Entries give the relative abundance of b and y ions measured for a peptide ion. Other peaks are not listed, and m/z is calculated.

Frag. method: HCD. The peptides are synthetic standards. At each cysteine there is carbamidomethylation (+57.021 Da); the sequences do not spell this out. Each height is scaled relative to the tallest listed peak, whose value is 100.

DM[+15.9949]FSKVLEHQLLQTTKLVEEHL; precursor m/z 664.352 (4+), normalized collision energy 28
132.102 (54) y1
263.070 (32) b2
269.161 (18) y2
398.203 (30) y3
434.250 (7) y7²⁺
527.246 (10) y4
552.263 (34) b9²⁺
563.649 (48) y14³⁺
599.327 (18) y10²⁺
606.663 (13) y15³⁺
616.292 (43) b10²⁺
626.314 (24) y5
639.336 (11) b16³⁺
644.358 (44) y16³⁺
655.869 (54) y11²⁺
672.834 (19) b11²⁺
677.031 (28) b17³⁺
677.381 (20) y17³⁺
712.411 (50) y12²⁺
720.079 (16) y18³⁺
729.376 (9) b12²⁺
739.398 (35) y6
749.090 (37) y19³⁺
753.068 (23) b19³⁺
776.441 (47) y13²⁺
793.406 (13) b13²⁺
796.082 (18) b20³⁺
798.113 (100) y20³⁺
841.769 (12) b21³⁺
844.970 (10) y14²⁺
867.493 (10) y7
894.453 (11) b15²⁺
966.460 (18) b8

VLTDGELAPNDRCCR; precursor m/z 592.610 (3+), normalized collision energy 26
175.119 (1) y1
213.160 (12) b2
314.207 (2) b3
326.144 (1) y4²⁺
429.234 (1) b4
489.206 (4) y7²⁺
524.724 (6) y8²⁺
581.266 (10) y9²⁺
615.298 (1) b6
645.788 (4) y10²⁺
651.281 (2) y4
674.298 (24) y11²⁺
731.812 (22) y12²⁺
782.336 (100) y13²⁺
838.878 (11) y14²⁺

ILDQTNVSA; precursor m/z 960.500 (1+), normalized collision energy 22
227.175 (1) b2
276.155 (1) y3
342.202 (1) b3
390.198 (1) y4
470.261 (7) b4
491.246 (4) y5
571.309 (11) b5
619.305 (3) y6
685.352 (16) b6
734.332 (5) y7
784.420 (100) b7
847.416 (1) y8
871.452 (21) b8

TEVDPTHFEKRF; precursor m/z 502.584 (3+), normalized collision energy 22
166.086 (8) y1
231.098 (30) b2
330.166 (2) b3
432.230 (1) y6²⁺
445.193 (2) b4
450.282 (1) y3
531.280 (24) y8²⁺
588.793 (21) y9²⁺
638.328 (100) y10²⁺
670.833 (1) b11²⁺
702.849 (12) y11²⁺
726.393 (1) y5

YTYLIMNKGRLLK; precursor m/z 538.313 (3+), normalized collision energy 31
147.113 (8) y1
260.197 (2) y2
265.118 (25) b2
357.753 (1) y6²⁺
373.281 (1) y3
414.774 (2) y7²⁺
428.182 (2) b3
480.295 (11) y8²⁺
536.837 (30) y9²⁺
541.266 (2) b4
586.404 (8) y5
593.379 (31) y10²⁺
674.910 (100) y11²⁺
714.498 (3) y6
725.434 (56) y12²⁺
733.913 (1) b12²⁺
828.541 (7) y7
959.582 (9) y8
1072.666 (4) y9
1185.750 (1) y10

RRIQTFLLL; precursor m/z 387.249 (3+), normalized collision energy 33
132.102 (44) y1
245.186 (6) y2
328.204 (35) b5²⁺
401.738 (100) b6²⁺
458.280 (66) b7²⁺
514.822 (5) b8²⁺
655.400 (4) b5
802.468 (24) b6
915.552 (13) b7

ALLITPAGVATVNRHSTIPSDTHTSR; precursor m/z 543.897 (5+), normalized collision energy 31
175.119 (6) y1
185.128 (100) b2
201.107 (1) y5³⁺
250.632 (12) y4²⁺
262.151 (3) y2
298.213 (40) b3
301.156 (48) y5²⁺
358.670 (3) y6²⁺
363.199 (17) y3
402.186 (2) y7²⁺
411.297 (3) b4
450.712 (79) y8²⁺
500.258 (11) y4
507.254 (5) y9²⁺
512.344 (4) b5
536.933 (2) y14³⁺
569.956 (5) y15³⁺
601.305 (25) y5
603.638 (12) y16³⁺
627.317 (31) y17³⁺
660.340 (6) y18³⁺
669.823 (2) y12²⁺
679.347 (34) y19³⁺
703.026 (22) y20³⁺
716.332 (6) y6
735.377 (60) y21³⁺
737.456 (2) b8
769.060 (23) y22³⁺
803.364 (10) y7
804.896 (7) y14²⁺
854.430 (5) y15²⁺
900.417 (64) y8
904.954 (12) y16²⁺
940.472 (22) y17²⁺
990.006 (2) y18²⁺
1013.501 (3) y9
1018.517 (14) y19²⁺
1054.036 (9) y20²⁺
1114.549 (2) y10
1201.581 (2) y11

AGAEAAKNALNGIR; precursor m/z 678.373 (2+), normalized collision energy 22
175.119 (34) y1
329.146 (21) b4
345.224 (18) y3
400.183 (31) b5
459.267 (20) y4
471.220 (79) b6
514.304 (41) y10²⁺
572.352 (15) y5
578.825 (19) y11²⁺
599.315 (17) b7
614.344 (18) y12²⁺
642.855 (16) y13²⁺
643.389 (12) y6
757.432 (100) y7
885.526 (85) y8
897.479 (12) b10
956.564 (58) y9
1027.601 (31) y10
1181.627 (17) b13

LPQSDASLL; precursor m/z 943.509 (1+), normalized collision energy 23
211.144 (2) b2
332.218 (1) y3
339.203 (10) b3
426.235 (10) b4
541.262 (23) b5
605.314 (2) y6
612.299 (46) b6
699.331 (46) b7
733.373 (10) y7
812.415 (100) b8
830.425 (23) y8

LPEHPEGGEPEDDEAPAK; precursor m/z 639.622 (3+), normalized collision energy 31
147.113 (7) y1
211.144 (2) b2
218.150 (3) y2
258.145 (1) y5²⁺
315.203 (35) y3
340.187 (1) b3
352.174 (1) b6²⁺
386.240 (14) y4
409.196 (2) b8²⁺
473.717 (8) b9²⁺
486.219 (100) y9²⁺
515.282 (10) y5
522.243 (6) b10²⁺
574.298 (1) b5
579.251 (1) y11²⁺
586.765 (1) b11²⁺
630.309 (12) y6
701.792 (1) b13²⁺
703.341 (5) b6
720.810 (3) y14²⁺
745.336 (36) y7
760.362 (2) b7
789.339 (3) y15²⁺
817.384 (11) b8
853.861 (1) y16²⁺
874.379 (22) y8
902.387 (13) y17²⁺
946.427 (55) b9
971.432 (32) y9
1157.496 (1) y11
1172.522 (1) b11
1214.517 (1) y12
1440.613 (5) y14

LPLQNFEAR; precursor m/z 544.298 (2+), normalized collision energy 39
175.119 (100) y1
211.144 (42) b2
246.156 (9) y2
324.228 (5) b3
487.756 (10) y8²⁺
522.267 (15) y4
636.310 (18) y5
764.369 (35) y6
877.453 (31) y7
974.505 (9) y8